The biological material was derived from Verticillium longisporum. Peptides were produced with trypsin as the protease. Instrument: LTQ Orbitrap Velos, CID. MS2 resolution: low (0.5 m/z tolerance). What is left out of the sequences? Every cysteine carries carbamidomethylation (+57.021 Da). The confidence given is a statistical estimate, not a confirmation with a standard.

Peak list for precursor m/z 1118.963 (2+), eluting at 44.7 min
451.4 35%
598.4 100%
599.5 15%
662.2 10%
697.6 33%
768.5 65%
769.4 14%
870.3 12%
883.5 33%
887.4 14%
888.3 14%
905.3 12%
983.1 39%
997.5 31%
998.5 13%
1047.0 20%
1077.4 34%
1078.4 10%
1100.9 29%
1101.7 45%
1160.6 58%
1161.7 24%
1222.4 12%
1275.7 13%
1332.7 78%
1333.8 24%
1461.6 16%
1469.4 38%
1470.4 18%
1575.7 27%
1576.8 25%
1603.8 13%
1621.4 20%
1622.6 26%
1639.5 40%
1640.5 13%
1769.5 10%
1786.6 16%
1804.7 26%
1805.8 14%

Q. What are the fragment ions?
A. y4 at 598.4; y11 at 1332.7; y6 at 768.5; y9 at 1160.6; b17 at 1639.5; y17^2 at 983.1; b15 at 1469.4; y3 at 451.4; b12 at 1077.4; y5 at 697.6; y7 at 883.5; y8 at 997.5; y13 at 1575.7; b17-NH3 at 1622.6; y16 at 1804.7; y13 iso1 at 1576.8; y9 iso1 at 1161.7; y11 iso1 at 1333.8; y19^2 at 1047.0; b17-H2O at 1621.4; b15 iso1 at 1470.4; y12 at 1461.6; b18 at 1786.6; y4 iso1 at 599.5; y6 iso1 at 769.4; y16 iso1 at 1805.8; b10-NH3 at 888.3; b10-H2O at 887.4; y8 iso1 at 998.5; b17 iso1 at 1640.5; y10 at 1275.7; b13-H2O at 1222.4; b10 at 905.3; b12 iso1 at 1078.4; b8 at 662.2; b18-NH3 at 1769.5

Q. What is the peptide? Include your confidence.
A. {"GSGACGGDNEGDYNDAVFYLR": "99%"}